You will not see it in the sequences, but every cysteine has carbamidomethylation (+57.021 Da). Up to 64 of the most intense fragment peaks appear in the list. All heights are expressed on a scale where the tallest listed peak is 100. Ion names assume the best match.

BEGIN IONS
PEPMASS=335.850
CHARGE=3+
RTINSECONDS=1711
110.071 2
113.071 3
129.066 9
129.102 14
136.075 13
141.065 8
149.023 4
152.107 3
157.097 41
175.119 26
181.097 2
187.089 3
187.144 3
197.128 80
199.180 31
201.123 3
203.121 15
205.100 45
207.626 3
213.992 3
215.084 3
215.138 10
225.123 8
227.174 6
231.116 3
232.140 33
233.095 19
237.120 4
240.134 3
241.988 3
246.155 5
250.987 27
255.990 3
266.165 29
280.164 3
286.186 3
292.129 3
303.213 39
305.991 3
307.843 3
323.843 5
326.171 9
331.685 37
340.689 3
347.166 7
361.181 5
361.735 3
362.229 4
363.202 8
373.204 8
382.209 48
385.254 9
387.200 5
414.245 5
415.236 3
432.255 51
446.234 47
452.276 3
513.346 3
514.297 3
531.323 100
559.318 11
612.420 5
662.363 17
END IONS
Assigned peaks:
175.119 → y1
203.121 → internal MV-CO
205.100 → internal TM-CO
207.626 → y3-H2O^2
215.084 → internal TM-H2O
215.138 → a2
225.123 → b2-H2O
231.116 → internal MV
233.095 → internal TM
266.165 → y4^2
286.186 → y2-NH3
303.213 → y2
326.171 → b3-H2O
331.685 → y5^2
373.204 → y6-H2O^2
382.209 → y6^2
414.245 → y3-H2O
432.255 → y3
514.297 → y4-NH3
531.323 → y4
662.363 → y5
Call: ELTMVEKR
Probability: 0.99
Calculated mass: 1004.5325 Da; Explained intensity: 52%; Bonds covered: 6 of 7; Protein: Rab proteins geranylgeranyltransferase component A 2 (CHML, P26374); Protein positions: 288-295; Measured neutral mass: 1004.528 Da

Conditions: The sample material stems from Homo sapiens. The proteins underwent trypsin digestion. How were the ions fragmented? By HCD.